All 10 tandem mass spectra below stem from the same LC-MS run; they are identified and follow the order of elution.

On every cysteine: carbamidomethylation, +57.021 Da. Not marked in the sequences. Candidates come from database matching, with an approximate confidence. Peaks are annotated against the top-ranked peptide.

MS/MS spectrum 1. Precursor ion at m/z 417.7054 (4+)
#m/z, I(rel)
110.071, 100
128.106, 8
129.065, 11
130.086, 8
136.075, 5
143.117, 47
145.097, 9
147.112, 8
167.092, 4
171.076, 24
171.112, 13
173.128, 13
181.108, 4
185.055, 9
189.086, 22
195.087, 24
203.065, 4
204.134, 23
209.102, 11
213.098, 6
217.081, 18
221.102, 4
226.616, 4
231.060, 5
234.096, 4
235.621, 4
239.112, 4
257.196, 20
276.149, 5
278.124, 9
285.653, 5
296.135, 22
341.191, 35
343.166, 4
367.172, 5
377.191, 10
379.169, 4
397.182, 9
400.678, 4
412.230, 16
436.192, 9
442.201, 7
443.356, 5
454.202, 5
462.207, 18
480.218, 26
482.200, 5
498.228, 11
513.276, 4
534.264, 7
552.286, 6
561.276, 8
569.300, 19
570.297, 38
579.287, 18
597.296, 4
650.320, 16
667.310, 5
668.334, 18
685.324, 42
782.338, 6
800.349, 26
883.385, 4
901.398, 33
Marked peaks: 147.112 y1 | 204.134 y2 | 341.191 y3 | 412.230 y4 | 513.276 y5 | 570.297 y6 | 285.653 y6^2 | 685.324 y7 | 343.166 y7^2 | 800.349 y8 | 400.678 y8^2 | 901.398 y9 | 296.135 b3 | 397.182 b4 | 498.228 b5 | 597.296 b6 | 668.334 b7 | 130.086 y1-NH3 | 552.286 y6-H2O | 667.310 y7-H2O | 782.338 y8-H2O | 883.385 y9-H2O | 442.201 y9-H2O^2 | 278.124 b3-H2O | 379.169 b4-H2O | 480.218 b5-H2O | 579.287 b6-H2O | 650.320 b7-H2O | 569.300 a6 | 143.117 int. VA-CO | 167.092 int. GH-CO | 171.112 int. VA | 181.108 int. AH-CO | 189.086 int. TD-CO | 195.087 int. GH | 203.065 int. DD-CO | 209.102 int. AH | 217.081 int. TD | 221.102 int. HT-H2O | 231.060 int. DD | 239.112 int. HT | 367.172 int. GTAH | 110.071 imm H
Top candidate: TGHTTVAVTDDGTAHGK (very strong, 99%)
Calculated monoisotopic mass: 1666.7911 Da | Precursor mass error: +0.8 ppm | Backbone bonds with an ion: 14 of 16 | Order not shown by the fragments: T1-H3

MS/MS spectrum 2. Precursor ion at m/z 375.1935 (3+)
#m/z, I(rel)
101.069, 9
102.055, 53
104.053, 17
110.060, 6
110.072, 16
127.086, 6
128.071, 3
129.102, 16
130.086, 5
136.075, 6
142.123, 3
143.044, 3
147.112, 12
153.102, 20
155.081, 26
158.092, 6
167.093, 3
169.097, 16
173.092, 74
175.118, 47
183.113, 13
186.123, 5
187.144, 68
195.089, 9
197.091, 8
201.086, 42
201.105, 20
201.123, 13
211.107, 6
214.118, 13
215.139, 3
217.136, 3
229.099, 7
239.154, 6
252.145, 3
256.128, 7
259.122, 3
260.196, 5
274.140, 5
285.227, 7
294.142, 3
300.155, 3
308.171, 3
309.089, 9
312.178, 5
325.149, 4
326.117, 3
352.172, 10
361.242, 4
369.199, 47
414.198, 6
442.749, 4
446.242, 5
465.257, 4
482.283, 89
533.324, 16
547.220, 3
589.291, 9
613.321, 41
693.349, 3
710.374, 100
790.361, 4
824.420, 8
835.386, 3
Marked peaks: 175.118 y1 | 312.178 y2 | 369.199 y3 | 482.283 y4 | 613.321 y5 | 710.374 y6 | 824.420 y7 | 201.086 b2 | 300.155 b3 | 414.198 b4 | 158.092 y1-NH3 | 352.172 y3-NH3 | 465.257 y4-NH3 | 693.349 y6-NH3 | 173.092 a2 | 167.093 int. GH-CO | 186.123 int. VN-CO | 195.089 int. GH | 201.105 int. PM-CO | 214.118 int. VN | 229.099 int. PM | 308.171 int. LGH | 102.055 imm E | 104.053 imm M | 110.072 imm H
Top candidate: AEVNPMLGHR (very strong, 99%)
Calculated monoisotopic mass: 1122.5604 Da | Precursor mass error: -1.5 ppm | Backbone bonds with an ion: 8 of 9 | Order not shown by the fragments: A1-E2

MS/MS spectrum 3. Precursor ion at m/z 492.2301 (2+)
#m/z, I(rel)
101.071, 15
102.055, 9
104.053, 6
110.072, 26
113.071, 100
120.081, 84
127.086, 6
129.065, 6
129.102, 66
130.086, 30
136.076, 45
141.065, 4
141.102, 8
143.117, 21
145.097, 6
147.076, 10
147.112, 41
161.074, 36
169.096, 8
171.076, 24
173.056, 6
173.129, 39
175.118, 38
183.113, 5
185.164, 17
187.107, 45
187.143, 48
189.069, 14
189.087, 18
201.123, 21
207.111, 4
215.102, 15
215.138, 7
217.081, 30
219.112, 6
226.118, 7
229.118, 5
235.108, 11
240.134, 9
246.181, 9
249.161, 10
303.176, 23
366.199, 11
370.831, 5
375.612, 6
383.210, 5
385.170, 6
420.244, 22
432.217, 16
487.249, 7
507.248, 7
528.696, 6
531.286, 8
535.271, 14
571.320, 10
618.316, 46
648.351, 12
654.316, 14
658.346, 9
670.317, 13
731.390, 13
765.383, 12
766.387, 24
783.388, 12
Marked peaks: 147.112 y1 | 246.181 y2 | 420.244 y4 | 535.271 y5 | 648.351 y6 | 189.069 b2 | 129.102 y1-H2O | 130.086 y1-NH3 | 731.390 y7-CH4SO | 161.074 a2 | 104.053 imm M
Top candidate: GMM(ox)LDSSVK (very strong, 99%)
Calculated monoisotopic mass: 982.4464 Da | Precursor mass error: -0.7 ppm | Backbone bonds with an ion: 6 of 8 | Order not shown by the fragments: G1-M2
Probably co-isolated: TDFSVEQR/2 at m/z 491.24, with 175.118 y1 | 217.081 b2 | 303.176 y2 | 432.217 y3 | 531.286 y4 | 618.316 y5 | 765.383 y6

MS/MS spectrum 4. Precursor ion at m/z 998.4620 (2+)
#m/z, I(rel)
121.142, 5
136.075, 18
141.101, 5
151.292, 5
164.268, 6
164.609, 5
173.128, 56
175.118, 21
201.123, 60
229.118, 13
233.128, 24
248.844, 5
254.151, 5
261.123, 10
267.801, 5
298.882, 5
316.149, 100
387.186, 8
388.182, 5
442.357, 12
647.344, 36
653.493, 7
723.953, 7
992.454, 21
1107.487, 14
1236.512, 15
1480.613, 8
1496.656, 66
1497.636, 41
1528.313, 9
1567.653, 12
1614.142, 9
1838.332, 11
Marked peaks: 175.118 y1 | 647.344 y6 | 992.454 y9 | 1107.487 y10 | 1496.656 y13 | 201.123 b2 | 316.149 b3 | 173.128 a2 | 229.118 int. DI | 233.128 int. PY-CO | 261.123 int. PY | 136.075 imm Y
Top candidate: TVDIAPYEDTEDTNTGVR (strong, 90%)
Calculated monoisotopic mass: 1994.9069 Da | Precursor mass error: +1.3 ppm | Backbone bonds with an ion: 7 of 17 | Order not shown by the fragments: T1-V2, I4-A5, P6-E8, T10-D12, T13-V17

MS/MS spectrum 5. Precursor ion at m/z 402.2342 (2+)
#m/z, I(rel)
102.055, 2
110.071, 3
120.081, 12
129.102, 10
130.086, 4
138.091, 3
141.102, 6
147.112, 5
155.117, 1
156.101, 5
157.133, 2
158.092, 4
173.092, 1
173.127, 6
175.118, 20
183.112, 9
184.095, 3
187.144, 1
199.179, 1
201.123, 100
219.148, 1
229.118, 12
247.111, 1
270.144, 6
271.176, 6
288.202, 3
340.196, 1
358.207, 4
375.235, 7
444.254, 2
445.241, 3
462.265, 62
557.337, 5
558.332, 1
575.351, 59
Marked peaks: 175.118 y1 | 288.202 y2 | 375.235 y3 | 462.265 y4 | 575.351 y5 | 229.118 b2 | 158.092 y1-NH3 | 271.176 y2-NH3 | 358.207 y3-NH3 | 444.254 y4-H2O | 445.241 y4-NH3 | 557.337 y5-H2O | 201.123 a2
Top candidate: DLISSIR (strong, 95%)
Calculated monoisotopic mass: 802.4549 Da | Precursor mass error: -1.3 ppm | Backbone bonds with an ion: 5 of 6 | Order not shown by the fragments: D1-L2

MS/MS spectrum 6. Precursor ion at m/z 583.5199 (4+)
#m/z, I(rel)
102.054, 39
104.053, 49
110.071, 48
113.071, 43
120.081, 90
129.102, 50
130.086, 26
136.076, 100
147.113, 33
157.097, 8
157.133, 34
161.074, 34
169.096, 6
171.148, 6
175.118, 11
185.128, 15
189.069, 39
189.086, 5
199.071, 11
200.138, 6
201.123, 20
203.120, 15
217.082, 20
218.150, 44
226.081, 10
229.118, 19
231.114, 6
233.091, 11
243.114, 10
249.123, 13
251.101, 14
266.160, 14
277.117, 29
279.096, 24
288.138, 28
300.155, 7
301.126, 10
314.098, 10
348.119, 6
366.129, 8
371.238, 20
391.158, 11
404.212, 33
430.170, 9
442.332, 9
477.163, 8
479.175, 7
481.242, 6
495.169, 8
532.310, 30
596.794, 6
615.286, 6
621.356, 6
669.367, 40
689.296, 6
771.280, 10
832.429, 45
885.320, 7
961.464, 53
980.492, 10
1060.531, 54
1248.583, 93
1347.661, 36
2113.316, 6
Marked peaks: 147.113 y1 | 218.150 y2 | 404.212 y4 | 532.310 y5 | 669.367 y6 | 832.429 y7 | 961.464 y8 | 481.242 y8^2 | 1060.531 y9 | 1248.583 y11 | 1347.661 y12 | 279.096 b2 | 366.129 b3 | 495.169 b4 | 771.280 b6 | 885.320 b7 | 129.102 y1-H2O | 130.086 y1-NH3 | 200.138 y2-H2O | 201.123 y2-NH3 | 348.119 b3-H2O | 477.163 b4-H2O | 251.101 a2 | 157.097 int. VG | 161.074 int. GM-CO | 189.069 int. GM | 189.086 int. SE-CO | 199.071 int. SE-H2O | 203.120 int. MV-CO | 217.082 int. SE | 229.118 int. VE | 231.114 int. MV | 249.123 int. EF-CO | 266.160 int. HK | 277.117 int. EF | 288.138 int. VGM | 301.126 int. YH | 391.158 int. FEN | 430.170 int. EYH | 479.175 int. DSEF | 102.054 imm E | 104.053 imm M | 110.071 imm H | 120.081 imm F | 136.076 imm Y
Top candidate: YDSEFENVVGMVEYHKGEAK (very strong, 99%)
Calculated monoisotopic mass: 2330.0525 Da | Precursor mass error: -0.9 ppm | Backbone bonds with an ion: 15 of 19 | Order not shown by the fragments: Y1-D2, F5-E6, G10-M11, G17-E18

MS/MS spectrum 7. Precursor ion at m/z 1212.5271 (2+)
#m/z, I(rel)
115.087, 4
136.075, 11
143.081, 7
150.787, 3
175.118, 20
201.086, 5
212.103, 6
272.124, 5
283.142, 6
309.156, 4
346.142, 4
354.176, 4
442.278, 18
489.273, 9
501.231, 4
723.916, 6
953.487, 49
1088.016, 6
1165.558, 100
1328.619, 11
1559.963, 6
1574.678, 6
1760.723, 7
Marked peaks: 175.118 y1 | 489.273 y5 | 953.487 y9 | 1165.558 y11 | 1328.619 y12 | 1574.678 y14 | 1760.723 y16 | 143.081 b2 | 501.231 b6 | 283.142 b4-H2O | 354.176 b5-H2O | 115.087 a2 | 201.086 int. AE | 136.075 imm Y
Top candidate: AAGTAEYADDMYPDGMLYGSAVR (strong, 90%)
Calculated monoisotopic mass: 2423.0410 Da | Precursor mass error: -0.5 ppm | Backbone bonds with an ion: 9 of 22 | Order not shown by the fragments: G3-E6, A8-D9, D10-M11, P13-D14, G15-Y18, G19-V22

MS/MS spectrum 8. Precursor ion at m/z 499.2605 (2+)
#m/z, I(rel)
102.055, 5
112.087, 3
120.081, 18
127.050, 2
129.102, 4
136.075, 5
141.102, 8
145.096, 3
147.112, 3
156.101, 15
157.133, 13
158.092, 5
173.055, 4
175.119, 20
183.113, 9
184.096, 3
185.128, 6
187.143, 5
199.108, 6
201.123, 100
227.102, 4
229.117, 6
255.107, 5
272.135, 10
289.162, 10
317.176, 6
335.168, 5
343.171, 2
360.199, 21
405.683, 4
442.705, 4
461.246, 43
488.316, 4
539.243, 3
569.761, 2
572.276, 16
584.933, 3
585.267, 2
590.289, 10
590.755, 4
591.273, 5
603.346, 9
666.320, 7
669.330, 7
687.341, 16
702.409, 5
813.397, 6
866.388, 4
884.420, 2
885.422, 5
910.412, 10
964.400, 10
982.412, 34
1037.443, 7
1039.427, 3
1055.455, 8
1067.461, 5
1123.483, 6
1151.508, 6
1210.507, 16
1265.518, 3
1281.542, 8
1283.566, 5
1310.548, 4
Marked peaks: 147.112 y1 | 666.320 y5 | 813.397 y6 | 884.420 y7 | 185.128 b2 | 129.102 y1-H2O | 157.133 a2 | 102.055 imm E | 120.081 imm F
Top candidate: IAFGFWEK (strong, 90%)
Calculated monoisotopic mass: 996.5069 Da | Precursor mass error: -0.5 ppm | Backbone bonds with an ion: 4 of 7 | Order not shown by the fragments: G4-E7

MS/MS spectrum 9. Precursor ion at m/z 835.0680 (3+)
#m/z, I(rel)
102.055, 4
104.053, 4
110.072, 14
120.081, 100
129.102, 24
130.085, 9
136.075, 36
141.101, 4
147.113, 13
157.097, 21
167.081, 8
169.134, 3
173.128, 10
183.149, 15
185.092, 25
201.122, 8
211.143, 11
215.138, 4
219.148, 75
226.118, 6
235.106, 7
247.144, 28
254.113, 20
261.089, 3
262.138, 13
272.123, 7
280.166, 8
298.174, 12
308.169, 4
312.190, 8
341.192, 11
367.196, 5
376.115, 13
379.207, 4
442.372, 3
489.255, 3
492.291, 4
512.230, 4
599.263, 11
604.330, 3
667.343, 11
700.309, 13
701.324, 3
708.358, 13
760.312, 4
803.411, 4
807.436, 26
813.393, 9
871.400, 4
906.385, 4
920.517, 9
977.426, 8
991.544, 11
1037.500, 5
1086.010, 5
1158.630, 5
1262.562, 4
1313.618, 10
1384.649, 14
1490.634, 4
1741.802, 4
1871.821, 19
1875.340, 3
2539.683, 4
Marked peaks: 147.113 y1 | 262.138 y2 | 512.230 y4 | 599.263 y5 | 700.309 y6 | 813.393 y7 | 1313.618 y11 | 1384.649 y12 | 1741.802 y15 | 871.400 y15^2 | 247.144 b2 | 129.102 y1-H2O | 130.085 y1-NH3 | 219.148 a2 | 157.097 int. SP-CO | 167.081 int. SP-H2O | 173.128 int. SI-CO | 185.092 int. SP | 201.122 int. SI | 215.138 int. LT | 235.106 int. FS | 254.113 int. SPS-H2O | 261.089 int. ME | 272.123 int. SPS | 280.166 int. PSI-H2O | 298.174 int. PSI | 376.115 int. MED | 102.055 imm E | 104.053 imm M | 120.081 imm F | 136.075 imm Y
Top candidate: VFSPSIMEDLAEENKLTSSYDK (strong, 90%)
Calculated monoisotopic mass: 2502.1836 Da | Precursor mass error: -0.6 ppm | Backbone bonds with an ion: 10 of 21 | Order not shown by the fragments: V1-F2, S3-M7, E8-L10, E12-K15, S19-Y20

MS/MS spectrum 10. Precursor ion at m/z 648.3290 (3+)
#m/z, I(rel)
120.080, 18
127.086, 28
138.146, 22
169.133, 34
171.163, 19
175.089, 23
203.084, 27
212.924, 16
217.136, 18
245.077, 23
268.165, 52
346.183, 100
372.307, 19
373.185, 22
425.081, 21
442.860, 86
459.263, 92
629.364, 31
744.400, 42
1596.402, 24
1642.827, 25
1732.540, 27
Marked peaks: 346.183 y3 | 459.263 y4 | 629.364 y6 | 744.400 y7 | 203.084 b2 | 175.089 a2 | 245.077 int. DE | 268.165 int. APV
Top candidate: AMAPVAVMIDEADAVLGNR (strong, 90%)
Calculated monoisotopic mass: 1941.9652 Da | Precursor mass error: -0.0 ppm | Backbone bonds with an ion: 5 of 18 | Order not shown by the fragments: A1-M2, A3-A12, A14-V15, G17-R19

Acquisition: Enzymatic digestion was performed using trypsin. Run on Q Exactive.